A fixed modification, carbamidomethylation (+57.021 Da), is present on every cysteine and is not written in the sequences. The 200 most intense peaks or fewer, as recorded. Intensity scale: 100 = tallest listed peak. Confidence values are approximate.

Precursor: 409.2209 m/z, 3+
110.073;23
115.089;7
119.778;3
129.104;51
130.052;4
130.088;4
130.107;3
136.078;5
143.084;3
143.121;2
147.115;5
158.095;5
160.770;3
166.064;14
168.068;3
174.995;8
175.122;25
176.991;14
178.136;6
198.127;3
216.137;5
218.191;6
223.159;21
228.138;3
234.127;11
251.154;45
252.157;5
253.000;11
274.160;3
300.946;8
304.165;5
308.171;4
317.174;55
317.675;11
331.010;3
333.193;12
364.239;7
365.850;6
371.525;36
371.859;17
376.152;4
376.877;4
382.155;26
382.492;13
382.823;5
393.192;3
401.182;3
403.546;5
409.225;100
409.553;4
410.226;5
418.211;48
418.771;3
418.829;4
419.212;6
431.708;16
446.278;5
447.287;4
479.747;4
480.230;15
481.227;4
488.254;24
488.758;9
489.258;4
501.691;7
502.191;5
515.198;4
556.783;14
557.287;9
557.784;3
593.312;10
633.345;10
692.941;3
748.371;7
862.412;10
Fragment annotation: 175.122 [y1] | 304.165 [y2] | 418.211 [y3] | 633.345 [y5] | 317.174 [y5^2] | 748.371 [y6] | 862.412 [y7] | 431.708 [y7^2] | 488.254 [y8^2] | 556.783 [y9^2] | 371.525 [y9^3] | 251.154 [b2] | 364.239 [b3] | 593.312 [b5] | 158.095 [y1-17] | 401.182 [y3-17] | 308.171 [y5-18^2] | 223.159 [a2] | 403.546 [precursor-17^3] | 198.127 [internal SK-18] | 216.137 [internal SK] | 228.138 [internal IN] | 480.230 [internal HIND] | 110.073 [imm. H] | 252.157 [b2 M+1] | 317.675 [y5^2 M+1] | 371.859 [y9^3 M+1] | 419.212 [y3 M+1] | 488.758 [y8^2 M+1] | 489.258 [y8^2 M+2] | 557.287 [y9^2 M+1] | 557.784 [y9^2 M+2]
Proposed peptide: LHINDSKNER
How sure: almost certain
Elemental formula: C50H84N18O18 | Mass error: +16.1 ppm | Explained intensity: 54% | Bonds covered: 8 of 9 | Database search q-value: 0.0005 | Protein match: Probable endonuclease 4 (nfo, A0A1D2KD27) | Organism: Brochothrix thermosphacta | Neutral mass: 1224.641 Da | Cleavage: one end was not made by the enzyme | Residues the ladder does not order: S6-K7

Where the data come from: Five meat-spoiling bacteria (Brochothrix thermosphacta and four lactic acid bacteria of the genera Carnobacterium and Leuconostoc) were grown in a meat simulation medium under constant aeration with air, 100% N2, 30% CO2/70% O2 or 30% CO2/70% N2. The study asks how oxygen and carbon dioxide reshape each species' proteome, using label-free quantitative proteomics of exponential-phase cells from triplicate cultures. Conditions of this sample: material: bacterial cells; medium: meat simulation medium; time: exponential growth phase. Digestion: trypsin. MS2 spectra: HCD, acquired on Q Exactive HF-X.